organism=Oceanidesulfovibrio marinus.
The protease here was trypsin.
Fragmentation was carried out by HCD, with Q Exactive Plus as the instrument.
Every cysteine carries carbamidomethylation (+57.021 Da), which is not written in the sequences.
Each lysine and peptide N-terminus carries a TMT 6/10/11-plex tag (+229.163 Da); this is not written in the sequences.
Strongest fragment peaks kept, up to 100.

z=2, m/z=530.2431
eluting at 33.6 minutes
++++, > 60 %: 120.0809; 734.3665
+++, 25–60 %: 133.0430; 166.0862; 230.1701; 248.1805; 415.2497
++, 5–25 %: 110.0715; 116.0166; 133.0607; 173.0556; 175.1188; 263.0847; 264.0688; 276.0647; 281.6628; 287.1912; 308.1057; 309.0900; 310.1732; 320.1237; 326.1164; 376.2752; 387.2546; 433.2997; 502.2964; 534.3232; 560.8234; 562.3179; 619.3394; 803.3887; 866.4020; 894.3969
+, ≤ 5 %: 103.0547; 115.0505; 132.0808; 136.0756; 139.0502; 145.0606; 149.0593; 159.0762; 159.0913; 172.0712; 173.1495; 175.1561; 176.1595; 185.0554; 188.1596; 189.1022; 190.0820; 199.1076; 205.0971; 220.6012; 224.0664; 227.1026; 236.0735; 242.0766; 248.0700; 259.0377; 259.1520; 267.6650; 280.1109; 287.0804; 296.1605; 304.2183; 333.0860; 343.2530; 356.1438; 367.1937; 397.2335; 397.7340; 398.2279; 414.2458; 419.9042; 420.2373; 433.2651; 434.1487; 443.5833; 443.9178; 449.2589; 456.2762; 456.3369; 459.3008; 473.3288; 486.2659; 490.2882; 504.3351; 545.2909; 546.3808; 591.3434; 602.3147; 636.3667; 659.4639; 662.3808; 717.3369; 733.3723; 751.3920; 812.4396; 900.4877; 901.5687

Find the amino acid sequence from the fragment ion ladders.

The precursor, m/z 530.2431 with charge state 2+, has neutral mass 1058.472 Da.

b ions, from the N-terminus, starting at a proton (1.007):
b1 287.1912: +286.1839 = G with the terminal +229.16
b2 415.2497: +128.0585 = Q
b3 562.3179: +147.0682 = F
b4 619.3394: +57.0215 = G
b5 734.3665: +115.0271 = D
b6 894.3969: +160.0304 = C(+57.02)
Gap between the last b ion and the whole peptide (MH+, less water): 147.07 = F

The peptide comes out as GQFGDCF, calculated mass 1058.469 Da.

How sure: 98%
Explained peaks: 166.0862 (y1 +F), 326.1164 (y2 +C), 287.1912 (b1 +G), 415.2497 (b2 +Q), 562.3179 (b3 +F), 619.3394 (b4 +G), 734.3665 (b5 +D), 894.3969 (b6 +C), 308.1057 (y2-H2O), 545.2909 (b3-NH3), 602.3147 (b4-NH3), 717.3369 (b5-NH3), 387.2546 (a2), 534.3232 (a3), 591.3434 (a4), 866.4020 (a6), 145.0606 (int. GD-CO), 173.0556 (int. GD), 205.0971 (int. FG), 248.0700 (int. DC-CO), 276.0647 (int. DC), 320.1237 (int. FGD), 333.0860 (int. GDC), 120.0809 (immonium F), 133.0430 (immonium C(cam)), 230.1701 (tag ion)